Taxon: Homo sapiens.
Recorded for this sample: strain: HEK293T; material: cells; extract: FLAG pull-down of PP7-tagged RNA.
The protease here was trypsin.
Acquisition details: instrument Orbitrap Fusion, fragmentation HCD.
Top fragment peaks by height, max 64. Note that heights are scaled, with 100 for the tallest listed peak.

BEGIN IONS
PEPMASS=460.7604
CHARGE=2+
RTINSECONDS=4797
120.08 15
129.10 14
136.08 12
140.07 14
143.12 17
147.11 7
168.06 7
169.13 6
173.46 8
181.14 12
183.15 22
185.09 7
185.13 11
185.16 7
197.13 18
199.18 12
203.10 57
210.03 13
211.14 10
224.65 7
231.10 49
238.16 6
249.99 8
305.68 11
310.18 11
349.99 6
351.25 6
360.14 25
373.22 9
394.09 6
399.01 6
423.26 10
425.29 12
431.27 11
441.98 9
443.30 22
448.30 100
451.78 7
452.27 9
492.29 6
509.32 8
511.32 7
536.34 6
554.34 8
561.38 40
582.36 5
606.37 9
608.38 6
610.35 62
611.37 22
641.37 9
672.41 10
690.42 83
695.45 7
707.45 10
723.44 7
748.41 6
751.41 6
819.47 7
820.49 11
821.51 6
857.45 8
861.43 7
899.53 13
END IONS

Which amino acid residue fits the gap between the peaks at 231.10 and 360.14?
Observed difference: 129.04. Matching residue: glutamate (E). Residue mass: 129.04.

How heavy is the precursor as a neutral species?
919.506 Da, from (m/z − 1.00728) × 2.

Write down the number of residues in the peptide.
8 amino acid residues.

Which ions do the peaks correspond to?
448.30 = y(4) | 690.42 = y(6) | 203.10 = a(2) | 231.10 = b(2) | 561.38 = y(5) | 360.14 = b(3) | 183.15 = int(LP-CO) | 181.14 = y(1) | 431.27 = y(4)-NH3 | 211.14 = int(LP) | 672.41 = y(6)-H2O | 819.47 = y(7) | 224.65 = y(4)++ | 351.25 = y(3) | 238.16 = y(2)

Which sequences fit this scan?
- TEELPLGR(+6.02), very high

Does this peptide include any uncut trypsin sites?
No.